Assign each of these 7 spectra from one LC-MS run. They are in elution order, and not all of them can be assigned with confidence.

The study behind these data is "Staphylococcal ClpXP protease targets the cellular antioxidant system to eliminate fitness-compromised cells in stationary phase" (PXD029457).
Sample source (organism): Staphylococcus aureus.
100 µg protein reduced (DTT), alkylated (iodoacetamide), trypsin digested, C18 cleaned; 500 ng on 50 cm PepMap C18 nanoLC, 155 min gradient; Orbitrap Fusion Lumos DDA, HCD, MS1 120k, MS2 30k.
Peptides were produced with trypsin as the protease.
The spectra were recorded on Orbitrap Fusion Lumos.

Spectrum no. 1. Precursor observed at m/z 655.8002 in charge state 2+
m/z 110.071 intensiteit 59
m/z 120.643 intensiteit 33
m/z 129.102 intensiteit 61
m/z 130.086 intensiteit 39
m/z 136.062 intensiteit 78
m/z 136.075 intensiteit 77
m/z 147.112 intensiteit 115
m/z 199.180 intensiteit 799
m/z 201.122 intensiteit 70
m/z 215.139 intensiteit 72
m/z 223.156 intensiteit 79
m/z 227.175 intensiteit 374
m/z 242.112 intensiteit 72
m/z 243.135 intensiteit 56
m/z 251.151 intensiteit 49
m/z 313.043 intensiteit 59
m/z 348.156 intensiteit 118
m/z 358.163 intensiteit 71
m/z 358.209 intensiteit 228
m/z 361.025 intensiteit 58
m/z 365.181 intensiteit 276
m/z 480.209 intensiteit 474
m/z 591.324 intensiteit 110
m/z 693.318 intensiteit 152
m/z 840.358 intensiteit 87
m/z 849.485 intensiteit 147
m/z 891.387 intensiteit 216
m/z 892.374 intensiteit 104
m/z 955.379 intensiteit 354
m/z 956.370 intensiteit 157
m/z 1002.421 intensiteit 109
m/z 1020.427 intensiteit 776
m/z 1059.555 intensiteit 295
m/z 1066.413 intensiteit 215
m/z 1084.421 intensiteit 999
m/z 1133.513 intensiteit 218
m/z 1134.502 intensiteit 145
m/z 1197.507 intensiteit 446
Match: ILEDM(ox)NVDW(diox)K, probability 90%
Peak assignments: {"129.102": "y1-H2O", "130.086": "y1-NH3", "147.112": "y1", "199.180": "a2", "215.139": "internal-LE-CO", "227.175": "b2", "243.135": "internal-LE", "348.156": "y2-NH3", "358.163": "internal-LED", "365.181": "y2", "480.209": "y3", "693.318": "y5", "840.358": "y6", "891.387": "y7-CH4SO", "955.379": "y7", "1020.427": "y8-CH4SO", "1066.413": "y8-H2O", "1084.421": "y8", "1133.513": "y9-CH4SO", "1197.507": "y9"}

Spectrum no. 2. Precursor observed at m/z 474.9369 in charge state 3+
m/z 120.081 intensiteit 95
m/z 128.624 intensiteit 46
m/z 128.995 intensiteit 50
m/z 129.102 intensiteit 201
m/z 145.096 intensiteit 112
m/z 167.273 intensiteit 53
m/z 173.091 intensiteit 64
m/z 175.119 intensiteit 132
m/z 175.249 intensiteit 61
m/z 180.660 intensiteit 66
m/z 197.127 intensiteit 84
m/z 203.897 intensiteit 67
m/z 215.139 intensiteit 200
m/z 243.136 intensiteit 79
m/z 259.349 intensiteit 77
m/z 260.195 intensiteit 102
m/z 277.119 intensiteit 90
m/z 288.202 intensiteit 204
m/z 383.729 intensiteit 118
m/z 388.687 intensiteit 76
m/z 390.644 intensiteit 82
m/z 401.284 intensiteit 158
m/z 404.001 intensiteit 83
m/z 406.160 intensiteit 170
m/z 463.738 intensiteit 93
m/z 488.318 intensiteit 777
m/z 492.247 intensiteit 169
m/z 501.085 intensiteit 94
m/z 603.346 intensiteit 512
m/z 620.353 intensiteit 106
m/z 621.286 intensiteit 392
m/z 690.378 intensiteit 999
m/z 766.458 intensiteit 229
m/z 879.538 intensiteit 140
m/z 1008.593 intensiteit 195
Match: ATEIEIAANHILK, probability 85%
Peak assignments: {"129.102": "y1-H2O", "145.096": "a2", "173.091": "b2", "260.195": "y2", "383.729": "y7(2+)", "766.458": "y7", "879.538": "y8", "1008.593": "y9"}

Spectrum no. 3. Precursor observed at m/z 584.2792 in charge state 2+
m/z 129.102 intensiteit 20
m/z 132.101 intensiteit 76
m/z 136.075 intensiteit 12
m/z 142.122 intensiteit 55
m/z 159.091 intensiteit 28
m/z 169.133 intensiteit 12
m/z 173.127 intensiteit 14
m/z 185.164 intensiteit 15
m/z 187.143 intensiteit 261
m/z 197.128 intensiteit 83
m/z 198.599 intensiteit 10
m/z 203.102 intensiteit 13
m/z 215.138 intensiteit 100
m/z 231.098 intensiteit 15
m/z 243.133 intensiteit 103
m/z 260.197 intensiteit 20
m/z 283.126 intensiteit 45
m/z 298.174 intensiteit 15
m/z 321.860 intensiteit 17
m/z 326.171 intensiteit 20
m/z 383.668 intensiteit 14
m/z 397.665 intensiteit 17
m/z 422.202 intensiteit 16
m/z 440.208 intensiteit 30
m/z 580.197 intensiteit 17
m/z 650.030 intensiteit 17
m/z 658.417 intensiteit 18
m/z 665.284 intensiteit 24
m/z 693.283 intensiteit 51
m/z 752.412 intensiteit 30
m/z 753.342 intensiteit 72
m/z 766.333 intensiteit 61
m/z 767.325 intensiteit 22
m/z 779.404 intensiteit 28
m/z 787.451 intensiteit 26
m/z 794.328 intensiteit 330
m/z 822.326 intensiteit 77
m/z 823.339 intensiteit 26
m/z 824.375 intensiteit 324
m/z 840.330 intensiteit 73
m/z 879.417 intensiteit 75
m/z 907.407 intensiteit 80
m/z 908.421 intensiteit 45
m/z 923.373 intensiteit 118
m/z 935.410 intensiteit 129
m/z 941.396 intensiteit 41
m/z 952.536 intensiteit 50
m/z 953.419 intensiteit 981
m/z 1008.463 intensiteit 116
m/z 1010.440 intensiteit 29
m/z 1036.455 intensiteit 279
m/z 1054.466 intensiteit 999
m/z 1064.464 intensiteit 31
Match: ITEANNEIEL plus a sodium ion in place of a proton (+21.982 Da), site not determined, probability 90%
Peak assignments: {"132.101": "y1", "187.143": "a2", "197.128": "b2-H2O", "203.102": "internal-TE-CO", "215.138": "b2", "231.098": "internal-TE", "243.133": "y2-H2O", "326.171": "b3-H2O", "753.342": "y6", "766.333": "a7", "794.328": "b7", "824.375": "y7", "879.417": "a8", "907.407": "b8", "935.410": "y8-H2O", "953.419": "y8", "1008.463": "a9", "1036.455": "b9", "1054.466": "y9"}

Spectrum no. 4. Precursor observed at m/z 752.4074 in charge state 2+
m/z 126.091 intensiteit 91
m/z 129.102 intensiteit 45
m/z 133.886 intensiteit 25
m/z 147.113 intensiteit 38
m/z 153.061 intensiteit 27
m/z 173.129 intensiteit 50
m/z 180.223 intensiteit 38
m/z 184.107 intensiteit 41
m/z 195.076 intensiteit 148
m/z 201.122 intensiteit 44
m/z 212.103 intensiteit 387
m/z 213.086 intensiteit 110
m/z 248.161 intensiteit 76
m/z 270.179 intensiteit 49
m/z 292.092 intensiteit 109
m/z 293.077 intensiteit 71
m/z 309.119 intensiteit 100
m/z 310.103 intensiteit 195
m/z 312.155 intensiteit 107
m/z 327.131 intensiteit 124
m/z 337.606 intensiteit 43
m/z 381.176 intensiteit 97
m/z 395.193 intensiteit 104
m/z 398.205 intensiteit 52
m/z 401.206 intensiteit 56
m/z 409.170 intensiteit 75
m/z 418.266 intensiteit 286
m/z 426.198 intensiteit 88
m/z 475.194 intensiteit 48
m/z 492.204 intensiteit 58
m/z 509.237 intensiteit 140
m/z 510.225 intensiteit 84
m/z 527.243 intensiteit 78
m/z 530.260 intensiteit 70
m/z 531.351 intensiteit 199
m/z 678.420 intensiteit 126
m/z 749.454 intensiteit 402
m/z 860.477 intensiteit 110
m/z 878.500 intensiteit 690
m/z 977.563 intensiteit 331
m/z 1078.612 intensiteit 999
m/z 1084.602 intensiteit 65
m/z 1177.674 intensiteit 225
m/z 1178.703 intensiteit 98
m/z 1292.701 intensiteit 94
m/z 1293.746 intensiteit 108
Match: NPDVTVEAFLK(ac)TK, probability 90%
Peak assignments: {"126.091": "Imm-K(ac)-NH3", "129.102": "y1-H2O", "147.113": "y1", "173.129": "internal-VT-CO", "184.107": "a2", "195.076": "b2-NH3", "201.122": "internal-VT", "212.103": "b2", "213.086": "internal-PD", "248.161": "y2", "309.119": "b3-H2O", "310.103": "b3-NH3", "312.155": "internal-PDV", "327.131": "b3", "398.205": "a4", "401.206": "internal-TVEA", "409.170": "b4-NH3", "418.266": "y3", "426.198": "b4", "509.237": "b5-H2O", "510.225": "b5-NH3", "527.243": "b5", "531.351": "y4", "678.420": "y5", "749.454": "y6", "860.477": "y7-H2O", "878.500": "y7", "977.563": "y8", "1078.612": "y9", "1177.674": "y10", "1292.701": "y11"}

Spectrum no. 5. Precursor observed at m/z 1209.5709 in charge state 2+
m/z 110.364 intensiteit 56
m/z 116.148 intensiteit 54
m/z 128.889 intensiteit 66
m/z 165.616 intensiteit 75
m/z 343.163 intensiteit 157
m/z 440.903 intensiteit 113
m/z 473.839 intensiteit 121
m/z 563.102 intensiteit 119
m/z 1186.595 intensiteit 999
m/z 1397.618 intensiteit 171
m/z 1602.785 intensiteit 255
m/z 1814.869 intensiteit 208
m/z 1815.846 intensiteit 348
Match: INDFNPDTDSIPESELLEVDR, probability 60%
Peak assignments: {"343.163": "b3", "1186.595": "y10", "1602.785": "y14", "1814.869": "y16"}

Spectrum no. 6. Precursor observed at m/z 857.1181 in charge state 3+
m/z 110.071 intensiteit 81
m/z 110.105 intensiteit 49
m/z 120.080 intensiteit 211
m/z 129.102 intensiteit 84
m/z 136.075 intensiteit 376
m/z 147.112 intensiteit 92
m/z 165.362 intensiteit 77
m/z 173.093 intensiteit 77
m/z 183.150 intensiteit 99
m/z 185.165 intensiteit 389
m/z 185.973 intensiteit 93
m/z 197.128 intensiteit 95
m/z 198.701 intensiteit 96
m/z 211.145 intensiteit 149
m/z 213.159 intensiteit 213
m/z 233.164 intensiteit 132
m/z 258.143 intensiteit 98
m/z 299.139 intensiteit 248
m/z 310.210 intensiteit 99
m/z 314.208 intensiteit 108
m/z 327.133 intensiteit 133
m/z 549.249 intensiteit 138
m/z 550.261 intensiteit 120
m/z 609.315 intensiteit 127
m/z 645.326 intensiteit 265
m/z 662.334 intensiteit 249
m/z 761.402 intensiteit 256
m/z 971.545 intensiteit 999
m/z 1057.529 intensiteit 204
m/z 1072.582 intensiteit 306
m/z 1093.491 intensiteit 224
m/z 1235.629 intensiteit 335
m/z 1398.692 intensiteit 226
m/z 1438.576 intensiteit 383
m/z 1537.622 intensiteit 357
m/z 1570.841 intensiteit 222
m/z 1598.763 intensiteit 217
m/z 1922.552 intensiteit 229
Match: VLTAATQLQATDYVTPIVLGDETK plus a sodium ion in place of a proton (+21.982 Da), site not determined, probability 40%
Peak assignments: {"129.102": "y1-H2O", "136.075": "Imm-Y", "147.112": "y1", "173.093": "internal-TA", "183.150": "internal-PI-CO", "185.165": "a2", "211.145": "internal-PI", "213.159": "b2", "310.210": "internal-PIV", "314.208": "b3", "549.249": "y5", "662.334": "y6", "761.402": "y7", "971.545": "y9", "1057.529": "y19(2+)", "1072.582": "y10", "1235.629": "b12", "1398.692": "b13"}

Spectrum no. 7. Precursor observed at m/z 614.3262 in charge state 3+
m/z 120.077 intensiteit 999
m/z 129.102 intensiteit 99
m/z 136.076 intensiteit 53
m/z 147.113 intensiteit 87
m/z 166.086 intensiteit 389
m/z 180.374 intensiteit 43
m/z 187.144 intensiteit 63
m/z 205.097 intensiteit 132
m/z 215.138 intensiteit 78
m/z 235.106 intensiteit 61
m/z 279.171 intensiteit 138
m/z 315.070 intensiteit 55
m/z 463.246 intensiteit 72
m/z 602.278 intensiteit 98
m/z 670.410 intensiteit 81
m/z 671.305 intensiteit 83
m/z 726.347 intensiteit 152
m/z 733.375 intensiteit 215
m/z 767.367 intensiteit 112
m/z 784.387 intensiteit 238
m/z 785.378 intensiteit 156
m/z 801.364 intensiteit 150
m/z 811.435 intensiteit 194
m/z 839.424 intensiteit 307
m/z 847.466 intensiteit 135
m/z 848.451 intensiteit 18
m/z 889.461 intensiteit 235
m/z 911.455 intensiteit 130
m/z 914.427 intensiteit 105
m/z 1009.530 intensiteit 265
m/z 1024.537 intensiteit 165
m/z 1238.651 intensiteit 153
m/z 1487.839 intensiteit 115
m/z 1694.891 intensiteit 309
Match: FGADVITILGVAEDASIK with a sodium ion in place of a proton (+21.982 Da); the site is not settled, probability 40%
Peak assignments: {"129.102": "y1-H2O", "147.113": "y1", "205.097": "b2", "726.347": "b7", "733.375": "y7", "811.435": "a8", "839.424": "b8", "847.466": "y17(2+)", "889.461": "y9", "1009.530": "b10", "1694.891": "b17"}